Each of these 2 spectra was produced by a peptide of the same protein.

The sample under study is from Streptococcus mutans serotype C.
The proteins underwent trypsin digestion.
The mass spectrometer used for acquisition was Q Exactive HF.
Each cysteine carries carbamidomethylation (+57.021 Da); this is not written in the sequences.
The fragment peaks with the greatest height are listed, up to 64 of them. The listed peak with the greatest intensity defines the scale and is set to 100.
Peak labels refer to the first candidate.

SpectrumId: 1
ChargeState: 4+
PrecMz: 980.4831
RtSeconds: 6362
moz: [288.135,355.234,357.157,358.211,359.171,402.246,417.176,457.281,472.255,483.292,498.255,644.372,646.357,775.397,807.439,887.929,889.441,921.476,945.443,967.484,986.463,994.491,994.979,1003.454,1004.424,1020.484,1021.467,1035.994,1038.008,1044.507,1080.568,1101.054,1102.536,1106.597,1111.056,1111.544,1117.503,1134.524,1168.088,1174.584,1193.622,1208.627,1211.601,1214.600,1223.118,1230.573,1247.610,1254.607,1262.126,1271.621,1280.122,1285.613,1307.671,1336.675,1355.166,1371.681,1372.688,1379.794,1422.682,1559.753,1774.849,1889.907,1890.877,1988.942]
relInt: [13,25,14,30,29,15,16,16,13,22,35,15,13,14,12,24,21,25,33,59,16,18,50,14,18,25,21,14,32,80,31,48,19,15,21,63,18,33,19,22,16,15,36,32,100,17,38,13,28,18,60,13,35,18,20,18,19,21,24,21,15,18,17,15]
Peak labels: [(1223.118, "y(21)^2"), (1044.507, "y(18)^2"), (1280.122, "y(22)^2"), (994.979, "y(17)^2"), (1101.054, "y(19)^2"), (1247.610, "b(10)"), (1307.671, "y(11)"), (1134.524, "b(9)"), (945.443, "y(16)^2"), (1214.600, "y(21)-17^2"), (358.211, "int PFI"), (359.171, "int NPF"), (921.476, "y(7)"), (1020.484, "b(8)"), (355.234, "b(3)"), (887.929, "y(15)^2"), (1174.584, "y(20)^2"), (483.292, "b(4)"), (889.441, "b(7)"), (1559.753, "y(13)"), (1271.621, "y(22)-17^2"), (1117.503, "b(9)-17"), (1336.675, "y(23)^2"), (1230.573, "b(10)-17"), (1193.622, "y(10)"), (986.463, "y(17)-17^2"), (457.281, "int PFIV"), (1106.597, "y(9)"), (1988.942, "y(17)"), (1774.849, "y(15)"), (402.246, "y(3)"), (644.372, "y(5)"), (1035.994, "y(18)-17^2"), (1003.454, "b(8)-17"), (775.397, "b(6)"), (646.357, "b(5)"), (472.255, "int INPF"), (807.439, "y(6)")]
Possible sequences:
  LIQQYENMNLINPFIVVDTNHDNSGKNYLEQVR, 90%
Likely also present: TEWTSIFSGLDSDKYQIGANNISYTK/3 at m/z 980.14, with b(3) 417.176, y(4) 498.255, y(9) 967.484, y(10) 1080.568, y(11) 1208.627

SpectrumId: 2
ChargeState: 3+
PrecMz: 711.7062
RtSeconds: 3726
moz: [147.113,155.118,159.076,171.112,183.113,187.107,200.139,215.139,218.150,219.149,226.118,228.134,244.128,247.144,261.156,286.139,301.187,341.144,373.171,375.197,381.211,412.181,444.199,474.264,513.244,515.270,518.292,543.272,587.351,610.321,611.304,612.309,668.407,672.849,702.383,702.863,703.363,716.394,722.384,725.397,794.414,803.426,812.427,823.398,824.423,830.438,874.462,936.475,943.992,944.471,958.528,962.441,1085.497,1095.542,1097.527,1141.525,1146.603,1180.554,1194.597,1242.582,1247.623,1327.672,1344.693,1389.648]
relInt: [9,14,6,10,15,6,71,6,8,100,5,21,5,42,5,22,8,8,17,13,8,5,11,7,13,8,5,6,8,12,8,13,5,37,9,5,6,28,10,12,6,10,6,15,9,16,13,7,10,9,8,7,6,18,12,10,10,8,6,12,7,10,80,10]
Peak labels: [(219.149, "a(2)"), (1344.693, "y(13)"), (200.139, "int NL-28"), (247.144, "b(2)"), (672.849, "y(13)^2"), (716.394, "y(7)"), (286.139, "int GID"), (228.134, "int NL"), (373.171, "int SGID"), (830.438, "y(8)"), (171.112, "int VA"), (1327.672, "y(13)-17"), (943.992, "y(19)^2"), (722.384, "y(14)^2"), (1146.603, "y(11)"), (147.113, "y(1)"), (958.528, "y(9)"), (812.427, "y(8)-18"), (159.076, "int AS"), (518.292, "y(5)")]
Possible sequences:
  FVASGIDVPTGMKNPTSGNLK, 95%
Likely also present: VFHEVLSM(+15.99)DDAATDLVNNK/3 at m/z 712.01, with y(2) 261.156, y(3) 375.197, y(4) 474.264, b(4) 513.244, y(5) 587.351, b(5) 612.309, b(6) 725.397, y(7) 803.426, y(8) 874.462

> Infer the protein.
Phospho-2-dehydro-3-deoxyheptonate aldolase (IGS65_009270, A0AAX1K274).

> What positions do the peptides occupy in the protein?
FVASGIDVPTGMKNPTSGNLK (169-189), LIQQYENMNLINPFIVVDTNHDNSGKNYLEQVR (245-277).

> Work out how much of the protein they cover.
54/344 residues (16%).